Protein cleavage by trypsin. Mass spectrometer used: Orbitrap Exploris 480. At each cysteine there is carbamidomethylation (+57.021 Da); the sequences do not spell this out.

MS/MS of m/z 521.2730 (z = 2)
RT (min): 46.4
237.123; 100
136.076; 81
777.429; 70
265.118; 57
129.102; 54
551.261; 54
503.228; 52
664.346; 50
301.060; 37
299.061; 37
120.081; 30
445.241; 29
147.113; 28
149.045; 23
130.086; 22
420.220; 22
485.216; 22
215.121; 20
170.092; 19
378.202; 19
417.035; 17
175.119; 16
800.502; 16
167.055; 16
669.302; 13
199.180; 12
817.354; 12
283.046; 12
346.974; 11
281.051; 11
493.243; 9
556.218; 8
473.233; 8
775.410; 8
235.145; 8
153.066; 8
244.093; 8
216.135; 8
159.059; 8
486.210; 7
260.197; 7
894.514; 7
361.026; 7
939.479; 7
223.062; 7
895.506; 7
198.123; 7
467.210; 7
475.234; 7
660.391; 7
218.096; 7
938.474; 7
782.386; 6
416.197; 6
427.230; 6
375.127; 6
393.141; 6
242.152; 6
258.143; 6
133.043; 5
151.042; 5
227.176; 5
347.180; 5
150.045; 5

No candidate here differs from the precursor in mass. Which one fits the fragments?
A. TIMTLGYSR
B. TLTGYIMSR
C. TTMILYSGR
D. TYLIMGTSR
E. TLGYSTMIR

The answer is TYLIMGTSR, option D. Series b and y, matched ions: 1 for A, 1 for B, 2 for C, 7 for D and 1 for E.

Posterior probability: 0.99
Ion assignments: [(175.119, "y1"), (420.220, "y4"), (551.261, "y5"), (664.346, "y6"), (777.429, "y7"), (265.118, "b2"), (378.202, "b3"), (237.123, "a2"), (136.076, "imm. Y")]